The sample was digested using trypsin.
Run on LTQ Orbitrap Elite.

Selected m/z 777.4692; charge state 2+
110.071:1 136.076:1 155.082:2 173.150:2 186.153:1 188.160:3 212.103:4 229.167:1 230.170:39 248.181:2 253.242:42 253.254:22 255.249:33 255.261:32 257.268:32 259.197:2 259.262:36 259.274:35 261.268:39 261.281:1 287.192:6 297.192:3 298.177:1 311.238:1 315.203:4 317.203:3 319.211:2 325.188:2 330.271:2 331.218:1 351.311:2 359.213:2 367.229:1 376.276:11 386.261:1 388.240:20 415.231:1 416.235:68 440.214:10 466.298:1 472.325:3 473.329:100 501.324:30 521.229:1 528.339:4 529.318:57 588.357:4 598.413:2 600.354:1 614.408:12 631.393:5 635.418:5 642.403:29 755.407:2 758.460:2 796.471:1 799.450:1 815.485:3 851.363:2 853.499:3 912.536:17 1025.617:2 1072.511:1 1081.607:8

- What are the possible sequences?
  {"[+229.1629]-GEIIPGGLDPK[+229.1629]": 0.99}

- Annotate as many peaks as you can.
  473.329 -> y2, 416.235 -> b2, 529.318 -> b3, 230.170 -> tag ion, 501.324 -> a3, 642.403 -> b4, 388.240 -> a2, 912.536 -> y7, 614.408 -> a4, 376.276 -> y1, 440.214 -> internal PGGLD, 1081.607 -> b9, 287.192 -> b1, 212.103 -> internal PGG, 588.357 -> y3, 853.499 -> b7, 815.485 -> y6, 259.197 -> a1, 1025.617 -> y8, 155.082 -> internal PG, 325.188 -> internal IPGG, 758.460 -> y5, 796.471 -> b6

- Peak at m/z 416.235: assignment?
  The signal at m/z 416.235 is annotated b2: the first 2 residues (GE), charge 1+.

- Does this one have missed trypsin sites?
  Missed cleavages: none.

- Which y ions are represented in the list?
  y1, y2, y3, y5, y6, y7 and y8.